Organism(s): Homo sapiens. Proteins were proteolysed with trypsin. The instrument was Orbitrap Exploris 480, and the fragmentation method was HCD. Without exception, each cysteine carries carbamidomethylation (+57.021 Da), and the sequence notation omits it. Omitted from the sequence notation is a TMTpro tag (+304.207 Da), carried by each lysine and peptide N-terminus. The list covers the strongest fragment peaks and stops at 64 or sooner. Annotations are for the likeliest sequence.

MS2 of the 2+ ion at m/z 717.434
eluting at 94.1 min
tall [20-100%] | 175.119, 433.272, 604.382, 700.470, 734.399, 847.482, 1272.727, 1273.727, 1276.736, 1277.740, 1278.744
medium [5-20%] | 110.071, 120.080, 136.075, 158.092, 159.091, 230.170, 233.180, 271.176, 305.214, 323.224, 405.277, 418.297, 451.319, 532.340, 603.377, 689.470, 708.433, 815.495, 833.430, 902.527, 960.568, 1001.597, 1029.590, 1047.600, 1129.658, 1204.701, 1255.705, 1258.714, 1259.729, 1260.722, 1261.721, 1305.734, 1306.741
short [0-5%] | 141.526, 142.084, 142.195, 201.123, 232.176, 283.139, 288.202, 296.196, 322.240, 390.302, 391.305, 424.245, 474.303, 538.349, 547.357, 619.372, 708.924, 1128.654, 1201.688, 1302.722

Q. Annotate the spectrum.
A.
* 175.12 = y1 +R
* 288.20 = y2 +L
* 474.30 = y4 +SV
* 700.47 = y6 +LI
* 815.50 = y7 +D
* 902.53 = y8 +S
* 1001.60 = y9 +V
* 433.27 = b1 +Q
* 532.34 = b2 +V
* 619.37 = b3 +S
* 734.40 = b4 +D
* 847.48 = b5 +L
* 960.57 = b6 +I
* 1047.60 = b7 +S
* 158.09 = y1-17
* 271.18 = y2-17
* 1029.59 = b7-18
* 1128.65 = b8-18
* 405.28 = a1
* 708.43 = precursor-18^2
* 708.92 = precursor-17^2
* 305.21 = intact tag

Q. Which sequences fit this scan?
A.
1) QVSDLISVLR: near certain, 99%

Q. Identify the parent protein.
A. Probable ATP-dependent RNA helicase DDX5 (DDX5, P17844), residues 452 to 461.